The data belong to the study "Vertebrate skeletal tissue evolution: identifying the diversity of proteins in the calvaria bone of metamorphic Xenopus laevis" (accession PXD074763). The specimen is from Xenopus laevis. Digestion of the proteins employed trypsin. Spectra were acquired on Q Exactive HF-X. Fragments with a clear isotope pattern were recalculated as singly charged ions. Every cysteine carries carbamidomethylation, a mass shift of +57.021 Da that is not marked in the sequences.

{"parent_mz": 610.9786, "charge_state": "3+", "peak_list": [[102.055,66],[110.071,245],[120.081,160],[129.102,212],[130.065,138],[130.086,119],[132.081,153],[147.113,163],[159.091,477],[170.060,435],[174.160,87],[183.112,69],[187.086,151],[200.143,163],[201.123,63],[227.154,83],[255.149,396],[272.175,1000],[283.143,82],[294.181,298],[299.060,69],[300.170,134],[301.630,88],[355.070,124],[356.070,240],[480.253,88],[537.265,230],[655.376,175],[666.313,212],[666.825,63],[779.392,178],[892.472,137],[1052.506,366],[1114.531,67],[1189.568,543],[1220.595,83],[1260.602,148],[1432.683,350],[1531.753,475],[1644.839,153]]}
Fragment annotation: y1 147.113, y2 294.181, y5 537.265, y6 666.313, y7 779.392, y8 892.472, y9 1052.506, y10 1189.568, y11 1260.602, y13 1432.683, y14 1531.753, y15 1644.839, b2 300.170, y1-H2O 129.102, y1-NH3 130.086, a2 272.175, internal-VT-H2O 183.112, internal-VT 201.123, imm. E 102.055, imm. H 110.071, imm. F 120.081, imm. W 159.091
Sequence: WIVTAAHCLLEGGEFK [0.99]
Chemical formula: C84H127N21O23S | Calculated mass: 1829.9134 Da | Error: +0.3 ppm | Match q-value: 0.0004